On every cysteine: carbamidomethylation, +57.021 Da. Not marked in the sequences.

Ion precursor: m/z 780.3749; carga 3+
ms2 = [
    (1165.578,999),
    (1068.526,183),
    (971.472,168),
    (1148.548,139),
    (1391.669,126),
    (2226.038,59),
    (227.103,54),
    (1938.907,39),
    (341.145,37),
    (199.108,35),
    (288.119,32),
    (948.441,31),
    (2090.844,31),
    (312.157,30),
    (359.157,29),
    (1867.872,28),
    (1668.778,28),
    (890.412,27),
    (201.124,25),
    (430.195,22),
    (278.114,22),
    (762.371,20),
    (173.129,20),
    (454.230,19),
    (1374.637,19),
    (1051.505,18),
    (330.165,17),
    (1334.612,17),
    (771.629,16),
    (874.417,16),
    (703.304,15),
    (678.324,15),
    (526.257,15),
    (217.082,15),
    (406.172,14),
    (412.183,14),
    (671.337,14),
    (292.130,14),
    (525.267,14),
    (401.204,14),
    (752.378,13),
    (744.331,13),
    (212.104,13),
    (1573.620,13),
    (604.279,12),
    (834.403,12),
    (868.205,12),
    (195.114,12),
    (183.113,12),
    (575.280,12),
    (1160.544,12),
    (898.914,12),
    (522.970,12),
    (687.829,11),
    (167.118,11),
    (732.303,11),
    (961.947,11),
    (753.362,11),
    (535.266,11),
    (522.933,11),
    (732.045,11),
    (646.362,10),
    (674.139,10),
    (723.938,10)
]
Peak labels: 1165.578 y10, 1068.526 y9, 971.472 y8, 1148.548 y10-NH3, 1391.669 y12, 2226.038 y20, 227.103 int PE, 1938.907 y17, 341.145 int NPE, 199.108 int PE-CO, 288.119 int SEA, 948.441 b9, 312.157 b3-H2O, 359.157 int SEAA, 1867.872 y16, 1668.778 y14, 890.412 y15-NH3^2, 201.124 b2, 278.114 int YN, 173.129 a2, 454.230 b5-H2O, 1374.637 y12-NH3, 1051.505 y9-NH3, 330.165 b3, 874.417 y7, 526.257 y9-NH3^2, 217.082 int SE, 406.172 int QYN, 671.337 b7, 292.130 int QY, 525.267 b6-H2O, 401.204 b4, 212.104 int NP, 834.403 b8, 195.114 int PP, 183.113 b2-H2O, 898.914 y15^2, 687.829 y12-NH3^2, 167.118 int PP-CO, 753.362 y13^2
Peptide call: ISEAAAQYNPEPPPPRTHYSN
ID confidence: 99%
Monoisotopic mass: 2338.0978 Da; Mass error: +2.2 ppm; Backbone bonds with an ion: 13 of 20; Taxon: Homo sapiens; Residues the ladder does not order: P10-E11, P15-N21

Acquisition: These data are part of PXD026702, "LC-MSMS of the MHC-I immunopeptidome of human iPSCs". The sample originates from Homo sapiens. The study profiles MHC class I-presented peptides of human induced pluripotent stem cells to find pluripotency-associated peptides that could serve as shared tumor-specific antigens. Three iPSC lines were analysed either untreated or after interferon gamma treatment to raise MHC-I levels, each in two technical injections. No protease step here; the peptides were measured undigested. Run on Q Exactive HF.